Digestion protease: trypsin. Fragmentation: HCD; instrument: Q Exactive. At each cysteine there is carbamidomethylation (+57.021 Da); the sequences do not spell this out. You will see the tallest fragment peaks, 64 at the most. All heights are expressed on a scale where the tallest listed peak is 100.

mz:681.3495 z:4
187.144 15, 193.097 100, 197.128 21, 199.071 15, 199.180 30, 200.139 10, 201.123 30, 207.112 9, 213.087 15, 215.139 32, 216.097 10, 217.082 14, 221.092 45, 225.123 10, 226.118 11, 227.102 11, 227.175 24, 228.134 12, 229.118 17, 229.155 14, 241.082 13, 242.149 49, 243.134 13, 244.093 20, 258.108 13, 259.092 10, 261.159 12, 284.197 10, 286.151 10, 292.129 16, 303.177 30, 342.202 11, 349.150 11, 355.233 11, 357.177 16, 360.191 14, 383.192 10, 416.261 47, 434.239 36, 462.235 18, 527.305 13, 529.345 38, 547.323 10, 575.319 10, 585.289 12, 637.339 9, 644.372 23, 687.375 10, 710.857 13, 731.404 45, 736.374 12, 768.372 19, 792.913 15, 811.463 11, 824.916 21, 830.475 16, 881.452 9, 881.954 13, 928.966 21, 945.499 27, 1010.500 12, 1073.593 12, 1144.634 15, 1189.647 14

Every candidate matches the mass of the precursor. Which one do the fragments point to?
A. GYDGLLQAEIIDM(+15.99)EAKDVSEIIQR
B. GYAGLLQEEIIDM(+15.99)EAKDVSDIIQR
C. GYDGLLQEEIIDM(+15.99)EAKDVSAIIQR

GYAGLLQEEIIDM(+15.99)EAKDVSDIIQR, option B.

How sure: almost certain, 99%
Peak identities: 303.177 is y2 | 416.261 is y3 | 529.345 is y4 | 644.372 is y5 | 731.404 is y6 | 830.475 is y7 | 945.499 is y8 | 1073.593 is y9 | 1144.634 is y10 | 637.339 is y11(2+) | 710.857 is y12(2+) | 768.372 is y13(2+) | 824.916 is y14(2+) | 881.452 is y15(2+) | 1010.500 is y17(2+) | 221.092 is b2 | 292.129 is b3 | 349.150 is b4 | 462.235 is b5 | 575.319 is b6 | 286.151 is y2-NH3 | 736.374 is y13-CH4SO(2+) | 792.913 is y14-CH4SO(2+) | 193.097 is a2 | 434.239 is a5 | 547.323 is a6 | 199.180 is int LL-CO | 200.139 is int AK | 201.123 is int ID-CO | 215.139 is int EI-CO | 225.123 is int EI-H2O | 227.175 is int LL | 229.118 is int ID | 241.082 is int EE-H2O | 242.149 is int LQ | 243.134 is int EI | 258.108 is int QE | 259.092 is int EE | 284.197 is int GLL | 342.202 is int IID | 355.233 is int LLQ | 881.954 is y15(2+) isotope